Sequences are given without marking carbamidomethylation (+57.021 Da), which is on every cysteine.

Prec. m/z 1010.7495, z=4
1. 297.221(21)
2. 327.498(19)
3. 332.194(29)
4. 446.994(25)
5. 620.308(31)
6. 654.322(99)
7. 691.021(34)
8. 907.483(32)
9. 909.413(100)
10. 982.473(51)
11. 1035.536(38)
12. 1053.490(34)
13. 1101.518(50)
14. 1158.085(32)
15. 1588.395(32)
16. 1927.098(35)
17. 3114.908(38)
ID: SLRPDAENNPGRPPPTLQEMIQMTAEIADGMAYLNAK [weak, 60%]
What each peak is: 332.194 is y3, 654.322 is b12++, 982.473 is y9, 1035.536 is b19++, 1053.490 is y10

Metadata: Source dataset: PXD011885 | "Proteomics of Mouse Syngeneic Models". organism=Mus musculus. Sample conditions: strain: 4T1; tumor type: breast cancer; extract: membrane-enriched fraction. The peptides result from digestion with trypsin. Spectra were recorded on Q Exactive using HCD fragmentation.